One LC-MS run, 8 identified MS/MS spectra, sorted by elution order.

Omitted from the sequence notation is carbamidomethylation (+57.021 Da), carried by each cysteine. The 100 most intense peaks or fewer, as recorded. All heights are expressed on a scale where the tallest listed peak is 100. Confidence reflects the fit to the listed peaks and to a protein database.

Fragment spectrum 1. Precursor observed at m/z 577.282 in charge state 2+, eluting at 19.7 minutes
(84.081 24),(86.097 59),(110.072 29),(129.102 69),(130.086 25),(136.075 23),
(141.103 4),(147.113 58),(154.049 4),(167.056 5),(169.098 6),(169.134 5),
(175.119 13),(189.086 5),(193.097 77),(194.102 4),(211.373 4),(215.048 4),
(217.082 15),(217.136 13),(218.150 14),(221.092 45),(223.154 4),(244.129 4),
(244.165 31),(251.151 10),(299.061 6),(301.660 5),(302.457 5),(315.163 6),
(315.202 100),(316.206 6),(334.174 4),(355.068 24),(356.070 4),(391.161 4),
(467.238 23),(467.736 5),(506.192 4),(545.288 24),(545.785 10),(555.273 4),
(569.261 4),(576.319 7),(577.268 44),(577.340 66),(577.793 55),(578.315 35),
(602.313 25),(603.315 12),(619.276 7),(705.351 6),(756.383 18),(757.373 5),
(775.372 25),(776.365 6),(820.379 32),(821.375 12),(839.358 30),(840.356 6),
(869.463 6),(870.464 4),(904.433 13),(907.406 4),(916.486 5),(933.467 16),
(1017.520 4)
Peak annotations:
147.113: y1 +K
218.150: y2 +A
315.202: y3 +P
705.351: y6 +KM(ox)D
820.379: y7 +D
933.467: y8 +L
467.238: y8^2
221.092: b2 +GY
334.174: b3 +L
839.358: b7
129.102: y1-H2O
130.086: y1-NH3
756.383: y7-CH4SO
193.097: a2
141.103: internal PA-CO
169.098: internal PA
244.129: internal DK
391.161: internal DKM(ox)
506.192: internal DKM(ox)D
84.081: imm. K-NH3
86.097: imm. L/I
136.075: imm. Y
194.102: a2 M+1
316.206: y3 M+1
467.736: y8^2 M+1
821.375: y7 M+1
840.356: b7 M+1
Peptide matches: {"GYLDKM(ox)DPAK": "99%"}
Explained intensity: 55%
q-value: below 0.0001

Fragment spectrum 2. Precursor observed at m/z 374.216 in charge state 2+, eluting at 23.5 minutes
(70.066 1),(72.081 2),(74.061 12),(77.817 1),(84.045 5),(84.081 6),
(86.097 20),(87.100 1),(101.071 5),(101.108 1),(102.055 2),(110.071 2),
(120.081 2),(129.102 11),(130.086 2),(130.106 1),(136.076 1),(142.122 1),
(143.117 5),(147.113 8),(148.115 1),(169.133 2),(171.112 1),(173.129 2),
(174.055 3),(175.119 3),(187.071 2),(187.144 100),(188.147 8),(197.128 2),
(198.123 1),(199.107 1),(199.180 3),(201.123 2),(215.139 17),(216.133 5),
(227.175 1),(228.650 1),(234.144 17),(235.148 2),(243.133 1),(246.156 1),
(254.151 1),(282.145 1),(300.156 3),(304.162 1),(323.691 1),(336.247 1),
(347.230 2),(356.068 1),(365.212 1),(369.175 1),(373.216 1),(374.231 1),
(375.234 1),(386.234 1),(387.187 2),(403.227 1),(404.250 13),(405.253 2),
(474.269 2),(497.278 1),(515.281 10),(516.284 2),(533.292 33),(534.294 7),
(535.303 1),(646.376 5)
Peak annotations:
147.113: y1 +K
234.144: y2 +S
347.230: y3 +L
404.250: y4 +G
533.292: y5 +E
646.376: y6 +L
323.691: y6^2
215.139: b2 +TL
129.102: y1-H2O
130.086: y1-NH3
216.133: y2-H2O
515.281: y5-H2O
197.128: b2-H2O
74.061: a1
187.144: a2
365.212: prec-H2O^2
143.117: internal GL-CO
171.112: internal GL
173.129: internal LS-CO
187.071: internal EG
201.123: internal LS
243.133: internal LE
282.145: internal LEG-H2O
300.156: internal LEG
387.187: internal EGLS
84.045: imm. E-H2O
84.081: imm. K-NH3
86.097: imm. L/I
101.108: imm. K
102.055: imm. E
87.100: imm. L/I M+1
130.106: y1-H2O M+1
148.115: y1 M+1
188.147: a2 M+1
235.148: y2 M+1
405.253: y4 M+1
516.284: y5-H2O M+1
534.294: y5 M+1
535.303: y5 M+2
Peptide matches: {"TLEGLSK": "98%"}
Explained intensity: 89%

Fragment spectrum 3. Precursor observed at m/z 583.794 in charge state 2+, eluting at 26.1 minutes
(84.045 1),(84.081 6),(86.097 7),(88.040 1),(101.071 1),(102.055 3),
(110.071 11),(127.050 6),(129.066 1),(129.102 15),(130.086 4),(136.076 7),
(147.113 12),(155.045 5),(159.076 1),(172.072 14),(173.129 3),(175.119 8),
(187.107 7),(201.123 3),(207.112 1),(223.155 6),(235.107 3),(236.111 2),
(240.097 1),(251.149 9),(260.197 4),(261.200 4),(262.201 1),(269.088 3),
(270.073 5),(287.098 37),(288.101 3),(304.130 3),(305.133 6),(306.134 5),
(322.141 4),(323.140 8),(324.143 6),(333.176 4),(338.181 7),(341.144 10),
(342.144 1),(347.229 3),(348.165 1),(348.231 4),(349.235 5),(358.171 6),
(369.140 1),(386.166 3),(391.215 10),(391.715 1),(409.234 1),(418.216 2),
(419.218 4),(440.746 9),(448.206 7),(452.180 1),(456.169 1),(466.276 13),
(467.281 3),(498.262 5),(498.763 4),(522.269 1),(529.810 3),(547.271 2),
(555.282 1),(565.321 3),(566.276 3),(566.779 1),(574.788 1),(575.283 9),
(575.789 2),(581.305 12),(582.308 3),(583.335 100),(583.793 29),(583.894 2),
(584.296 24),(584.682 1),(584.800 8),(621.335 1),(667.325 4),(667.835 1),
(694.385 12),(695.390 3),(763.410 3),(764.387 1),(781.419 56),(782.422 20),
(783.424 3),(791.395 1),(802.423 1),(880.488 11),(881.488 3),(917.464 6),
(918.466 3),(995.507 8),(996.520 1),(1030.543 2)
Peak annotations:
175.119: y1 +R
338.181: y2 +Y
466.276: y3 +K
581.305: y4 +D
694.385: y5 +L
781.419: y6 +S
391.215: y6^2
880.488: y7 +V
440.746: y7^2
995.507: y8 +D
498.262: y8^2
555.282: y9^2 +N
172.072: b2 +GN
287.098: b3 +D
386.166: b4 +V
763.410: y6-H2O
764.387: y6-NH3
155.045: b2-NH3
269.088: b3-H2O
270.073: b3-NH3
369.140: b4-NH3
456.169: b5-NH3
358.171: a4
574.788: prec-H2O^2
575.283: prec-NH3^2
583.793: prec^2
173.129: internal SL-CO
187.107: internal VS
201.123: internal SL
84.081: imm. K-NH3
86.097: imm. L/I
88.040: imm. D
136.076: imm. Y
288.101: b3 M+1
391.715: y6^2 M+1
467.281: y3 M+1
498.763: y8^2 M+1
575.789: prec-NH3^2 M+1
582.308: y4 M+1
584.296: prec^2 M+1
584.800: prec^2 M+2
695.390: y5 M+1
782.422: y6 M+1
783.424: y6 M+2
881.488: y7 M+1
Peptide matches: {"GNDVSLDKYR": "99%"}
Explained intensity: 56%
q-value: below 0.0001

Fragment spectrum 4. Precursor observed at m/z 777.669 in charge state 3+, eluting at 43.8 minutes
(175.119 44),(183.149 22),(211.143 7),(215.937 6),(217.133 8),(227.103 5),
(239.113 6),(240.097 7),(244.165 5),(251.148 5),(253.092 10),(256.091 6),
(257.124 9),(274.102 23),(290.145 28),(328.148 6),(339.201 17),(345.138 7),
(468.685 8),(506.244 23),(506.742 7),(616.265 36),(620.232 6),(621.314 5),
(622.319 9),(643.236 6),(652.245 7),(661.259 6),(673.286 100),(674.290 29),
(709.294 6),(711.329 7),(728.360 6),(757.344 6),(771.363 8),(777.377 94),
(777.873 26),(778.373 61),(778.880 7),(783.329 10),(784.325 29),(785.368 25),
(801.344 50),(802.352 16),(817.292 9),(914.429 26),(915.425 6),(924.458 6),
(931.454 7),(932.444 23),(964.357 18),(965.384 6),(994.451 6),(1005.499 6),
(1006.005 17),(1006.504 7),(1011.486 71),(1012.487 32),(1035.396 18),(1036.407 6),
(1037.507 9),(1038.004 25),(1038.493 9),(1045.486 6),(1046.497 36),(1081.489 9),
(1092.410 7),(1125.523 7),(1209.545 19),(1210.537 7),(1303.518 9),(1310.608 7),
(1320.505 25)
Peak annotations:
175.119: y1 +R
290.145: y2 +D
616.265: y5 +PND
673.286: y6 +G
801.344: y7 +Q
914.429: y8 +L
1011.486: y9 +P
506.244: y9^2
1125.523: y10 +N
253.092: b2 +DH
817.292: b7
964.357: b8 +F
1035.396: b9 +A
1092.410: b10 +G
1320.505: b12 +NN
783.329: y7-H2O
784.325: y7-NH3
994.451: y9-NH3
652.245: b12-NH3^2
183.149: internal PL-CO
211.143: internal PL
339.201: internal PLQ
506.742: y9^2 M+1
674.290: y6 M+1
802.352: y7 M+1
915.425: y8 M+1
1012.487: y9 M+1
1036.407: b9 M+1
Peptide matches: {"DHVNM(ox)M(ox)GFAGNNPLQGPNDDR": "99%"}
Explained intensity: 53%
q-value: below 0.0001

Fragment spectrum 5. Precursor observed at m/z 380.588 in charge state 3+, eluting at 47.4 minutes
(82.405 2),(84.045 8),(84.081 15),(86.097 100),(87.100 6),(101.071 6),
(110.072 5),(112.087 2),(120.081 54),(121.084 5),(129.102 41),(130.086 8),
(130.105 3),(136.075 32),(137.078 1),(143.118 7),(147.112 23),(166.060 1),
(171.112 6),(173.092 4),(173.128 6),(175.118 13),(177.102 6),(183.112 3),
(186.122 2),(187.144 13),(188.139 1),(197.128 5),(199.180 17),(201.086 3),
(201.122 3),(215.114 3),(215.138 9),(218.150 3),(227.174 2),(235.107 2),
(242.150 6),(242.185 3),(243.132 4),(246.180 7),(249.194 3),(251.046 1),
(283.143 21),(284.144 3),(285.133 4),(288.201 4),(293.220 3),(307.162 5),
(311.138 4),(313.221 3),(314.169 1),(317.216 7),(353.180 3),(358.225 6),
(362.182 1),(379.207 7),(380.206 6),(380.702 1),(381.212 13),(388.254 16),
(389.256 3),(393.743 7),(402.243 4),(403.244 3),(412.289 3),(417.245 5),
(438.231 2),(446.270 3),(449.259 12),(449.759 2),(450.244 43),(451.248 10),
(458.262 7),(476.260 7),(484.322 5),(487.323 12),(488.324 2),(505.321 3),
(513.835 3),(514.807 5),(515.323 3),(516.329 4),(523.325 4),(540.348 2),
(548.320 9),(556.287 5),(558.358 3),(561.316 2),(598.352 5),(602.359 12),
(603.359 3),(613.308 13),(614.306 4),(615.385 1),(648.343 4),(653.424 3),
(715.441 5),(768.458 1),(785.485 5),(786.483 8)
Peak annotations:
147.112: y1 +K
246.180: y2 +V
317.216: y3 +A
388.254: y4 +A
487.323: y5 +V
615.385: y6 +Q
785.485: y8 +GL
513.835: y10^2 +KI
242.185: b2 +LK
412.289: b4 +IG
653.424: b6 +LQ
129.102: y1-H2O
130.086: y1-NH3
598.352: y6-NH3
768.458: y8-NH3
505.321: y10-NH3^2
242.150: internal VAA
84.045: imm. Q-NH3
84.081: imm. K-NH3
86.097: imm. L/I
101.071: imm. Q
87.100: imm. L/I M+1
130.105: y1-H2O M+1
389.256: y4 M+1
488.324: y5 M+1
Peptide matches: {"LKIGLQVAAVK": "99%"}
Explained intensity: 37%
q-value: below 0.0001
Further peaks fit a co-eluting peptide: LIEALGKLER, 3+, precursor 381.24. Ions: y1 175.118, b2 227.174, y3 417.245, y5 602.359, y6 715.441, y7 786.483

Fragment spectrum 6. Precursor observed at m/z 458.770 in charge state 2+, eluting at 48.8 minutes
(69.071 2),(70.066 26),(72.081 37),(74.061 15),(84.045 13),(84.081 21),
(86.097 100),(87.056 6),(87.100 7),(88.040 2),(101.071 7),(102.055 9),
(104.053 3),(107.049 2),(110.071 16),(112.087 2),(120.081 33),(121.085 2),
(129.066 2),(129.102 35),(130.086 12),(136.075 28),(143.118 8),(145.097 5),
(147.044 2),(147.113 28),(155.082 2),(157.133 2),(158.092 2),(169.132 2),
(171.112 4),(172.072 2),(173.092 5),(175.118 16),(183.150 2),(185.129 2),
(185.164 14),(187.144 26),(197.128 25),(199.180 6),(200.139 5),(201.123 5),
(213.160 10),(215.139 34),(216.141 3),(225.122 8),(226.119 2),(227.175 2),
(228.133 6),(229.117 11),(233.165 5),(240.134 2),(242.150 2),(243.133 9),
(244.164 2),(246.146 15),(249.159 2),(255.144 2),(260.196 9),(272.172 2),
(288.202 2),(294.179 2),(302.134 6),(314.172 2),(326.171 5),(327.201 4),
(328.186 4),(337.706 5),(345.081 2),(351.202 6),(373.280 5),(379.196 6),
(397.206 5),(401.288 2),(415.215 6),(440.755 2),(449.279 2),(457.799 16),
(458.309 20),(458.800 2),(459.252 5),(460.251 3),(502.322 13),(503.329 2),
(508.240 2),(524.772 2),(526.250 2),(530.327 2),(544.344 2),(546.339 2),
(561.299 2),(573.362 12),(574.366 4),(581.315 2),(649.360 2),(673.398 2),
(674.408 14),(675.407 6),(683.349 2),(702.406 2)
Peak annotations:
147.113: y1 +K
260.196: y2 +I
373.280: y3 +L
502.322: y4 +E
573.362: y5 +A
674.408: y6 +T
337.706: y6^2
243.133: b2 +EL
415.215: b4 +TA
129.102: y1-H2O
130.086: y1-NH3
225.122: b2-H2O
326.171: b3-H2O
397.206: b4-H2O
526.250: b5-H2O
102.055: a1
215.139: a2
302.134: internal TAE
314.172: internal AEL
74.061: imm. T
84.045: imm. E-H2O
84.081: imm. K-NH3
86.097: imm. L/I
87.100: imm. L/I M+1
216.141: a2 M+1
503.329: y4 M+1
574.366: y5 M+1
675.407: y6 M+1
Peptide matches: {"ELTAELIK": "99%"}
Explained intensity: 46%
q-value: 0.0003

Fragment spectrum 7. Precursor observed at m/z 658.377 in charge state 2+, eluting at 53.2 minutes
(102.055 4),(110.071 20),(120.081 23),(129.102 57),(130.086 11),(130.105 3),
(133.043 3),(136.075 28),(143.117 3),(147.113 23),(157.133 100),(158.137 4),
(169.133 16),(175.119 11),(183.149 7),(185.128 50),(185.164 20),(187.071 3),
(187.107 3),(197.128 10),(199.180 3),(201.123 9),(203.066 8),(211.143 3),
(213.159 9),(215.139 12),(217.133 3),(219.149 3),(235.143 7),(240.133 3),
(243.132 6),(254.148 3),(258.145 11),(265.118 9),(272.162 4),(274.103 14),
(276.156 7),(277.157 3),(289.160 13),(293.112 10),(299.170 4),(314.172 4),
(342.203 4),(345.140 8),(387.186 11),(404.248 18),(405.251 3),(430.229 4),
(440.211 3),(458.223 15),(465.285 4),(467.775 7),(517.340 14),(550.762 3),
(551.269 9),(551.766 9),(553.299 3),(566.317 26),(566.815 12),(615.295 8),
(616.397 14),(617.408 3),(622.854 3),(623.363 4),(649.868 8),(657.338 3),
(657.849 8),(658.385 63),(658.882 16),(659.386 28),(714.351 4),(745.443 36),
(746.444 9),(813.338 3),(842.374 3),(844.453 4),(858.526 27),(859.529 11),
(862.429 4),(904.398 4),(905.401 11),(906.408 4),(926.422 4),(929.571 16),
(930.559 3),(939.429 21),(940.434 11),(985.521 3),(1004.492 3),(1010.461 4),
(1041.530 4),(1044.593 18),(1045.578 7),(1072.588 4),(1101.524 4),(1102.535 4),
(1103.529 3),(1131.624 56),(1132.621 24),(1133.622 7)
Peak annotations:
147.113: y1 +K
276.156: y2 +E
404.248: y3 +K
517.340: y4 +I
616.397: y5 +V
745.443: y6 +E
858.526: y7 +I
929.571: y8 +A
465.285: y8^2
1044.593: y9 +D
1131.624: y10 +S
566.317: y10^2
622.854: y11^2 +L
185.128: b2 +AL
272.162: b3 +S
387.186: b4 +D
458.223: b5 +A
129.102: y1-H2O
130.086: y1-NH3
258.145: y2-H2O
254.148: b3-H2O
440.211: b5-H2O
553.299: b6-H2O
157.133: a2
430.229: a5
649.868: prec-NH3^2
185.164: internal VI-CO
187.071: internal DA
201.123: internal LS
203.066: internal SD
213.159: internal VI
215.139: internal IE-CO
243.132: internal IE
274.103: internal SDA
314.172: internal AIE
342.203: internal IEV
102.055: imm. E
130.105: y1-H2O M+1
158.137: a2 M+1
277.157: y2 M+1
405.251: y3 M+1
566.815: y10^2 M+1
746.444: y6 M+1
859.529: y7 M+1
1132.621: y10 M+1
1133.622: y10 M+2
Peptide matches: {"ALSDAIEVIKEK": "99%"}
Explained intensity: 61%
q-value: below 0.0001

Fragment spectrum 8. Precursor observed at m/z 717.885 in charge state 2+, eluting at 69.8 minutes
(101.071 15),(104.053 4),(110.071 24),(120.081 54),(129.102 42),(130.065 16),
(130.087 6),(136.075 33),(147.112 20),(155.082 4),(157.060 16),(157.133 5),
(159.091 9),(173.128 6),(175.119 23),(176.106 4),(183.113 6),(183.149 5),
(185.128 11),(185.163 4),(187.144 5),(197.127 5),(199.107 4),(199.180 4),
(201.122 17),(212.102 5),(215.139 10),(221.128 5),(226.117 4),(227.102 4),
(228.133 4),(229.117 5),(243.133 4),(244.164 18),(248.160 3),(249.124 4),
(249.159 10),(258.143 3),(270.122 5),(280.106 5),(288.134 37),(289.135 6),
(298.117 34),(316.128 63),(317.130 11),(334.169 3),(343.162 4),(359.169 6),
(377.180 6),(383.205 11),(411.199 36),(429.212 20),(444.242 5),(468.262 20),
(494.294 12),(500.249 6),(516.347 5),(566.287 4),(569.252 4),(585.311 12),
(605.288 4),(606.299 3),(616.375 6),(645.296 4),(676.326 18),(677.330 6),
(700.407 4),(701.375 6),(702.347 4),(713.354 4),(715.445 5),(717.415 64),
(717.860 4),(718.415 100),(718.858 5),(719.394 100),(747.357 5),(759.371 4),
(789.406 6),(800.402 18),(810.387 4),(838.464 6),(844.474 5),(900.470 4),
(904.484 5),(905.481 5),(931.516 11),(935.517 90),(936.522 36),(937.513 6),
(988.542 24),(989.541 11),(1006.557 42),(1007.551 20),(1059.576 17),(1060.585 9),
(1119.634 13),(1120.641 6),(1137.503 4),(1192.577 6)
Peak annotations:
147.112: y1 +K
494.294: y4 +YAI
838.464: y8
935.517: y9 +P
468.262: y9^2
1006.557: y10 +A
1119.634: y11 +I
316.128: b2 +EW
429.212: b3 +I
500.249: b4 +A
129.102: y1-H2O
130.087: y1-NH3
988.542: y10-H2O
298.117: b2-H2O
411.199: b3-H2O
288.134: a2
157.133: internal IA-CO
185.128: internal IA
258.143: internal SAV
343.162: internal APSS
605.288: internal PSSAVY
136.075: imm. Y
159.091: imm. W
289.135: a2 M+1
317.130: b2 M+1
936.522: y9 M+1
989.541: y10-H2O M+1
1120.641: y11 M+1
Peptide matches: {"EWIAPSSAVYAIK": "99%"}
Explained intensity: 43%
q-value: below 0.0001

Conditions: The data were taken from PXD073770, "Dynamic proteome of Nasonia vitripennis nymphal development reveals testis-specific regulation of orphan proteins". Origin (species): Nasonia vitripennis. Proteolysis was carried out with trypsin. The instrument used was Q Exactive HF.